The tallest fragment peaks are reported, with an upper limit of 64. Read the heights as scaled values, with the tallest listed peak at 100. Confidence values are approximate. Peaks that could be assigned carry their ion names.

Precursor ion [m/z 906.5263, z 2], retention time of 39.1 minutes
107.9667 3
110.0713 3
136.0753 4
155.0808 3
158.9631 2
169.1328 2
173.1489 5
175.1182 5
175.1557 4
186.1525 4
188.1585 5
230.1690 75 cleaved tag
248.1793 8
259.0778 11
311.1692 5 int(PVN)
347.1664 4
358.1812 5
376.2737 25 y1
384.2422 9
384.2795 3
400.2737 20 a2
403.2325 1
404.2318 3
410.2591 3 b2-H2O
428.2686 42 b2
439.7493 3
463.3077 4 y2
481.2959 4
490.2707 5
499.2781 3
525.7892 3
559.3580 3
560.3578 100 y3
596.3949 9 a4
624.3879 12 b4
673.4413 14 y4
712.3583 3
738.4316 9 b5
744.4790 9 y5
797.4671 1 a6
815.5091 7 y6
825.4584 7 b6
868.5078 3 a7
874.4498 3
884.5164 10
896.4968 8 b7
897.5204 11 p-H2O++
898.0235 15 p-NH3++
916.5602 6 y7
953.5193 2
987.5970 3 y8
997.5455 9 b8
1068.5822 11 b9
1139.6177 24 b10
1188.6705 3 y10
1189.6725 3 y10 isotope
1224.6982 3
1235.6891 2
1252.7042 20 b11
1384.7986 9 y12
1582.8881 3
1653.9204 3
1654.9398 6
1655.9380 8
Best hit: (tmt)-PTPVNSATAALPSK(tmt)
Match probability: 99%
Calculated monoisotopic mass: 1811.0558 Da
Bonds covered: 11 of 13
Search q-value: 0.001
From protein: Treacle protein (Tcof1, O08784)
Protein's organism: Mus musculus

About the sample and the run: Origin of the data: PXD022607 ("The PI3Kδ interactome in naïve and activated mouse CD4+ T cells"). The sample was sourced from Mus musculus. Sample details: material: CD4+ T cell blasts; extract: streptavidin affinity purification; mixed: p110δ-AviTag vs control pull-down, unstimulated vs TCR-stimulated. Proteins were proteolysed with trypsin. Acquisition details: instrument Q Exactive Plus, fragmentation HCD.